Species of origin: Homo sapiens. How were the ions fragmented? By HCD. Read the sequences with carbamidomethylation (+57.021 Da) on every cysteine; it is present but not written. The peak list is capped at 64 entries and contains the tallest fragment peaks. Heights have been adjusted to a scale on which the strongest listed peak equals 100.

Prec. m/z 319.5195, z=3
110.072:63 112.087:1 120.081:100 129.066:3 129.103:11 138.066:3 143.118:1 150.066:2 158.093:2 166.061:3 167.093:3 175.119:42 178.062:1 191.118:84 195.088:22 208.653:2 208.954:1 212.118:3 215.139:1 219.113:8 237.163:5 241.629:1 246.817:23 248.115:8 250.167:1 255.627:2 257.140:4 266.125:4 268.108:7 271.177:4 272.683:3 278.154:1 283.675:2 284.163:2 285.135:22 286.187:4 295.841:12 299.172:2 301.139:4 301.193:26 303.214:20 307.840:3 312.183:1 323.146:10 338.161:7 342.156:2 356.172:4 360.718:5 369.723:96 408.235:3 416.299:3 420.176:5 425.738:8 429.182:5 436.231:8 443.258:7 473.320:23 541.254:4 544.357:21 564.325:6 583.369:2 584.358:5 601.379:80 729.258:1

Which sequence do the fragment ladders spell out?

The precursor appears at m/z 319.5195 with charge 3+; its neutral mass is 955.537 Da.

y series, read from the C-terminus, beginning at water plus a proton (19.018):
y1 175.119: +156.101 = R
y2 303.214: +128.095 = K
y3 416.299: +113.085 = L/I
y4 473.320: +57.021 = G
y5 544.357: +71.037 = A
y6 601.379: +57.022 = G
Step from the last y ion to MH+: 355.16 = unidentified residues

b fragments, read from the N-terminus, starting with one proton (1.007):
b2 219.113: +218.106 = perhaps A + F (order unknown)
b3 356.172: +137.059 = H
b ion 541.254: +185.082 = perhaps A + N, or G + Q (order unknown)
Delta mass, final b ion to full peptide (MH+ minus water): 397.28 = unidentified residues

Putting the steps together: [218.106 Da]HGAGLKR. This is not a full sequence. Each L may be isoleucine.

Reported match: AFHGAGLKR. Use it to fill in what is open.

218.106: AF, 218.106 by calculation
Calculated mass 955.535 Da; observed 955.537 Da.

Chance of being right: 99%
Annotated peaks: 110.072 imm H, 112.087 imm R-NH3, 120.081 imm F, 129.066 GA internal, 158.093 y1-NH3, 167.093 HG-CO internal, 175.119 y1, 191.118 a2, 195.088 HG internal, 208.653 y3++, 219.113 b2, 237.163 y4++, 246.817 y7+++, 257.140 FH-CO internal, 266.125 HGA internal, 272.683 y5++, 285.135 FH internal, 286.187 y2-NH3, 295.841 y8+++, 299.172 GAGL internal, 301.193 y6++, 303.214 y2, 323.146 HGAG internal, 338.161 b3-H2O, 342.156 FHG internal, 356.172 b3, 369.723 y7++, 416.299 y3, 443.258 y8++, 473.320 y4, 541.254 b6, 544.357 y5, 584.358 y6-NH3, 601.379 y6